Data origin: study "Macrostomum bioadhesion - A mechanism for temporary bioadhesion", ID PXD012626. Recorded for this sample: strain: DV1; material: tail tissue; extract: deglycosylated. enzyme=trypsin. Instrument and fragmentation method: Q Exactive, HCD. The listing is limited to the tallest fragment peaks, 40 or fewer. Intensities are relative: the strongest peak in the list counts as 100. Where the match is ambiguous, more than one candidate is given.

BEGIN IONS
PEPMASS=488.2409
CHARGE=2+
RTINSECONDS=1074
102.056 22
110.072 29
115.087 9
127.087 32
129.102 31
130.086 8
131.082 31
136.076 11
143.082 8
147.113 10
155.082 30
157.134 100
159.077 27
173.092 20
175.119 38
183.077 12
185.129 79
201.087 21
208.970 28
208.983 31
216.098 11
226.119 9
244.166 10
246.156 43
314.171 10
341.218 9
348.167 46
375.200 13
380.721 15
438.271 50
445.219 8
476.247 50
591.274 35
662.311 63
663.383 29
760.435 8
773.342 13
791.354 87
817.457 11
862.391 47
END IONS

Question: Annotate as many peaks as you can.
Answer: 102.056: imm. E | 157.134: a2 | 173.092: int AE-CO | 175.119: y1 | 183.077: int AE-H2O | 185.129: b2 | 201.087: int AE | 246.156: y2 | 314.171: b3 | 375.200: y3 | 476.247: y4 | 591.274: y5 | 662.311: y6 | 773.342: y7-H2O | 791.354: y7 | 862.391: y8

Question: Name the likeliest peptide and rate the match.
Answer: LAEADTEAR (almost certain, 99%)

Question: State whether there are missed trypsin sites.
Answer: No, none.

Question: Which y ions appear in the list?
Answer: y1, y2, y3, y4, y5, y6, y7 and y8.

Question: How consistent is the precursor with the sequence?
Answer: A theoretical m/z of 488.2407 puts the error at +0.4 ppm.